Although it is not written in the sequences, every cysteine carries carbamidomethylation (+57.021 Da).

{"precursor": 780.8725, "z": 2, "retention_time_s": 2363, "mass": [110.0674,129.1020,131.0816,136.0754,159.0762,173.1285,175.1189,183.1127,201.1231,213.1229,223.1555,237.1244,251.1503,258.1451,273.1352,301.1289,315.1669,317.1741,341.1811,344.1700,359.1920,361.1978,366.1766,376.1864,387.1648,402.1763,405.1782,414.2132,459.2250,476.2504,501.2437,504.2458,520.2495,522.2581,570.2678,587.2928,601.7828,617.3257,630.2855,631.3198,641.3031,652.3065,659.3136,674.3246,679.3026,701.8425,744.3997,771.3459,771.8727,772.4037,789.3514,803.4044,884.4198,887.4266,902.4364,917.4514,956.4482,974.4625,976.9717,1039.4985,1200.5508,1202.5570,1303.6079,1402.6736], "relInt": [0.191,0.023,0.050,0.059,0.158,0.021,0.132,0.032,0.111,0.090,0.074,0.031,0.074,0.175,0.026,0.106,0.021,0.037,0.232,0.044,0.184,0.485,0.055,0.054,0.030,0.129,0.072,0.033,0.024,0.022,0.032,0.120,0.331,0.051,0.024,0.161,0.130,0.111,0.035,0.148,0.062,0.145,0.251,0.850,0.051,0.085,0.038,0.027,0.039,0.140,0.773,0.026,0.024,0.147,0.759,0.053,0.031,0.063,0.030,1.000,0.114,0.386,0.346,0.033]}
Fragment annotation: 1039.50 y8, 674.32 y5, 789.35 y6, 902.44 y7, 361.20 y2, 1202.56 y9, 1303.61 y10, 520.25 y8++, 659.31 b6, 341.18 b4-H2O, 359.19 b4, 258.15 b3, 587.29 y4, 159.08 b2, 631.32 a6, 887.43 b8, 652.31 y10++, 772.40 b7, 175.12 y1, 601.78 y9++, 402.18 TYH internal, 504.25 b5-H2O, 1200.55 b11, 201.12 VT internal, 301.13 YH internal, 701.84 y11++, 251.15 HI internal, 223.16 HI-CO internal, 974.46 b9, 641.30 b6-H2O, 136.08 imm Y, 366.18 HID internal, 522.26 b5, 131.08 a2, 344.17 y2-NH3, 771.87 precursor-H2O++, 744.40 a7, 1402.67 y11, 414.21 YHI internal, 183.11 VT-H2O internal, 501.24 VTYH internal, 956.45 b9-H2O, 771.35 y6-H2O, 273.14 YH-CO internal, 570.27 y4-NH3, 884.42 y7-H2O, 173.13 VT-CO internal
Interpretation: SAVTYHIDSPEWR
Assignment confidence: 99%
Other possibilities: none in contention
Theoretical neutral mass: 1559.7369 Da | Precursor error: -4.1 ppm | Explained intensity: 90% | Bond coverage: 10 of 12 | Species: Sordaria macrospora | Order taken from the database: S1-A2, P10-E11

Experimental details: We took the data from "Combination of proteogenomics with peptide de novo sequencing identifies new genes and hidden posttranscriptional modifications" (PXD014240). The sample was obtained from Sordaria macrospora. The sample: strain: R19027 (wild type); genotype: wild type; genome: PRJNA391581; material: mycelium; time: 7 days; medium: BMM liquid medium; method: trypsin digestion, pH 8. The protease used was trypsin.